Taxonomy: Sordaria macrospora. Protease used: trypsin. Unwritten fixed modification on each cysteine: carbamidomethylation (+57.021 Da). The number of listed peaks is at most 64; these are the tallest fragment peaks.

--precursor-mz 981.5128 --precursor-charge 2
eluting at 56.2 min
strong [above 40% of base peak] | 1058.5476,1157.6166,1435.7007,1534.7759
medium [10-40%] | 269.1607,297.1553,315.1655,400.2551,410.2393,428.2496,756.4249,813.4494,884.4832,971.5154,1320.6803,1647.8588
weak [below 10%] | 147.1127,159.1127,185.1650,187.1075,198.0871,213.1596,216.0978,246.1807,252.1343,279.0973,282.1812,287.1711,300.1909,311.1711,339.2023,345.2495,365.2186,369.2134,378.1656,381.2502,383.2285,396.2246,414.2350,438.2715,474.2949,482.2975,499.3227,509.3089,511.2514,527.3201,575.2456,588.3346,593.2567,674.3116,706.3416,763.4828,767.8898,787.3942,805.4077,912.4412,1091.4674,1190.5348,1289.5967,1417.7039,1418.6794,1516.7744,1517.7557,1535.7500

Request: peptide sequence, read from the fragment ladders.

A precursor at m/z 981.5128 with charge 2+ means a neutral mass of 1961.011 Da.

Reading the y ions from the C-terminus, with water plus a proton (19.018) as the start:
y1 147.1127: +128.0949 = K
y2 246.1807: +99.0680 = V
y3 345.2495: +99.0688 = V
y4 474.2949: +129.0454 = E
y5 588.3346: +114.0397 = N
y7 756.4249: +168.0903 = a gap that could be A + P
y8 813.4494: +57.0245 = G
y9 884.4832: +71.0338 = A
y10 971.5154: +87.0322 = S
y11 1058.5476: +87.0322 = S
y12 1157.6166: +99.0690 = V
y13 1320.6803: +163.0637 = Y
y14 1435.7007: +115.0204 = perhaps D
y15 1534.7759: +99.0752 = V
y16 1647.8588: +113.0829 = L/I
Taking the last y ion from MH+ leaves 314.16 = a gap that could be K + W

In the b series, reading runs from the N-terminus and begins at a proton (1.007):
b? 216.0978: +215.0905 = a gap that could be N + T, or Q + S
b? 315.1655: +99.0677 = V
b? 428.2496: +113.0841 = L/I
b? 527.3201: +99.0705 = V
b? 805.4077: +278.0876 = a gap that could be D + Y, or M + M(+15.99)

Together the steps give [215.0905 Da]VLV[115.0204 Da]YVSSAG[168.0903 Da]NEVVK, with each open stretch written as its mass. Read L as L or I.

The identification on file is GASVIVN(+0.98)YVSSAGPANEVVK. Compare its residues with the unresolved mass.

215.0905: GAS, 215.091 by calculation
115.0204: N(+0.98), 115.027 by calculation
168.0903: PA, 168.090 by calculation
The peptide's calculated mass is 1961.011 Da.

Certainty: 99%
Annotation: y1+ (147.1127), int(SV-CO) (159.1127), int(VI-CO) (185.1650), int(SV) (187.1075), b3-H2O+ (198.0871), int(VI) (213.1596), b3+ (216.0978), y2+ (246.1807), int(N(+0.98)Y) (279.0973), int(SVI-H2O) (282.1812), a4+ (287.1711), b4-H2O+ (297.1553), int(SVI) (300.1909), b4+ (315.1655), y3+ (345.2495), int(VN(+0.98)Y) (378.1656), a5+ (400.2551), b5-H2O+ (410.2393), b5+ (428.2496), y4+ (474.2949), a6+ (499.3227), b6-H2O+ (509.3089), int(PANEV) (511.2514), b6+ (527.3201), y5+ (588.3346), y7+ (756.4249), y15++ (767.8898), b8-H2O+ (787.3942), b8+ (805.4077), y8+ (813.4494), y9+ (884.4832), y10+ (971.5154), y11+ (1058.5476), y12+ (1157.6166), y13+ (1320.6803), y14-H2O+ (1417.7039), y14-NH3+ (1418.6794), y14+ (1435.7007), y15-H2O+ (1516.7744), y15-NH3+ (1517.7557), y15+ (1534.7759), y16+ (1647.8588)